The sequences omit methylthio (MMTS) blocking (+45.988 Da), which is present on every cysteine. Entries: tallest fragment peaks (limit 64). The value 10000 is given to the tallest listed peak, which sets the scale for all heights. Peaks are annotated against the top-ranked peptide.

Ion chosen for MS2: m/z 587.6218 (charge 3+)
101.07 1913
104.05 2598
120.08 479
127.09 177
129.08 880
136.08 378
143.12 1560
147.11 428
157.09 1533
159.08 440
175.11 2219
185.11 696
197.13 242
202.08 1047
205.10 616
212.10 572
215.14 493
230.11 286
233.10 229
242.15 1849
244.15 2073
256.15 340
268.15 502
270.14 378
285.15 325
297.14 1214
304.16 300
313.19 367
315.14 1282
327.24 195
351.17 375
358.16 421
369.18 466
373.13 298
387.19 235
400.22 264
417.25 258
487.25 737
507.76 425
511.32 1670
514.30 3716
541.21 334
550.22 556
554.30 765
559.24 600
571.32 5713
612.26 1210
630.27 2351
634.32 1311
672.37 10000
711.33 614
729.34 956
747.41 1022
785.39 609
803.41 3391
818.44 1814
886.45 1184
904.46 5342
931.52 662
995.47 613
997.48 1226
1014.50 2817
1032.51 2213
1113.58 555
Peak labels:
| m/z | ion |
|---|---|
| 304.16 | y_2 |
| 514.30 | y_4 |
| 571.32 | y_5 |
| 672.37 | y_6 |
| 803.41 | y_7 |
| 904.46 | y_8 |
| 1032.51 | y_9 |
| 202.08 | b_2 |
| 559.24 | b_5 |
| 630.27 | b_6 |
| 729.34 | b_7 |
| 400.22 | y_3-NH3 |
| 554.30 | y_5-NH3 |
| 785.39 | y_7-H2O |
| 886.45 | y_8-H2O |
| 1014.50 | y_9-H2O |
| 507.76 | y_9-H2O²⁺ |
| 1113.58 | y_10-H2O |
| 612.26 | b_6-H2O |
| 711.33 | b_7-H2O |
| 205.10 | int TM-CO |
| 212.10 | int QT-H2O |
| 230.11 | int QT |
| 233.10 | int TM |
| 358.16 | int IEN(+0.98) |
| 101.07 | immonium Q |
| 104.05 | immonium M |
Top candidate: NSIEN(+0.98)AVQTMTGPLER
How sure: probable
Other possibilities: N(+0.98)SIENAVQTMTGPLER, unlikely
Modified residues: deamidation on N5 | Formula: C72H121N21O28S | Monoisotopic mass: 1759.8411 Da | Precursor error: +1.4 ppm | Share of listed intensity explained: 63% | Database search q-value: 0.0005 | Neutral mass: 1759.844 Da

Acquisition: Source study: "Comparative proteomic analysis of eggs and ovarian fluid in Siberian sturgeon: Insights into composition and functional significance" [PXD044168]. Material from Acipenser baerii was analysed. Comparative proteomic study of eggs and ovarian fluid collected from the same five hormonally stimulated Siberian sturgeon females in the spawning season. The aim was to characterise the protein composition of both materials and identify differentially abundant proteins and their functions. Proteins were digested with trypsin. These spectra were measured on Orbitrap Exploris 480.